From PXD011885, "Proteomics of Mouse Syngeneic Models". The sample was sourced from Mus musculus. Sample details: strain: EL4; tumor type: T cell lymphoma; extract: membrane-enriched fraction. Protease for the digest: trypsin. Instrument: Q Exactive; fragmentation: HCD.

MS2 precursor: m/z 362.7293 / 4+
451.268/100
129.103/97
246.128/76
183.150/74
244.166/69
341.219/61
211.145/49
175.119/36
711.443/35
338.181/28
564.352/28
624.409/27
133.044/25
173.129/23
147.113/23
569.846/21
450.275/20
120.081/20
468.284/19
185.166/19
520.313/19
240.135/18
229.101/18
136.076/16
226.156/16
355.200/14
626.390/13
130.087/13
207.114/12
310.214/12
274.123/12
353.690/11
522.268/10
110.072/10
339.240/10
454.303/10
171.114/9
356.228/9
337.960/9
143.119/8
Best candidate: VPLVAEKPLKEPK (confidence 99%)
PTMs: none; Formula: C68H118N16O18; Calculated monoisotopic mass: 1446.8810 Da; Precursor error: +4.9 ppm; Intensity explained: 36%; Backbone bonds with an ion: 7 of 12; Protein: Glycine--tRNA ligase (Gars1, Q9CZD3); Taxon: Mus musculus
Ions assigned:
y1-H2O 129.103
y1-NH3 130.087
y1 147.113
y2-H2O 226.156
y2 244.166
b3 310.214
y12 4+ 337.960
int KPL 339.240
y3-H2O 355.200
y6 2+ 356.228
y12 3+ 450.275
int EKPL 468.284
y9 2+ 520.313
y10 2+ 569.846
y11 2+ 626.390
y6 711.443